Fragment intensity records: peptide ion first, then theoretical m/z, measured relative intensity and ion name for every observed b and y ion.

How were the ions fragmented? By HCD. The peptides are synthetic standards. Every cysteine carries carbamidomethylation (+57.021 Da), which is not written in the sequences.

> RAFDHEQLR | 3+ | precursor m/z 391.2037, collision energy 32
175.119	27	y1
228.146	3	b2
288.203	14	y2
314.154	35	b5++
341.685	25	y5++
375.214	8	b3
378.675	12	b6++
416.262	41	y3
442.704	11	b7++
490.241	100	b4
499.246	3	b8++
508.251	6	y8++
545.304	65	y4
627.300	10	b5
682.363	5	y5
756.342	4	b6
797.390	2	y6

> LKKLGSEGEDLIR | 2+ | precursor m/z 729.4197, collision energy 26
175.119	6	y1
242.186	22	b2
288.203	1	y2
370.281	14	b3
401.287	10	y3
483.365	22	b4
516.314	3	y4
540.387	4	b5
585.822	1	b11++
608.830	100	y11++
627.419	3	b6
645.357	1	y5
672.878	20	y12++
702.378	10	y6
756.461	4	b7
813.483	1	b8
831.421	5	y7
918.453	9	y8
942.525	1	b9
975.474	52	y9
1057.552	5	b10
1088.558	42	y10
1170.636	1	b11
1216.653	16	y11
1283.721	2	b12

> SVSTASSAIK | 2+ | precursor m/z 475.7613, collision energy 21
147.113	1	y1
187.108	39	b2
260.197	1	y2
274.140	5	b3
331.234	1	y3
375.187	1	b4
382.711	6	y8++
418.266	1	y4
432.245	1	y9++
446.225	1	b5
505.298	5	y5
576.335	9	y6
677.383	10	y7
691.326	1	b8
764.415	100	y8
804.410	1	b9
863.483	1	y9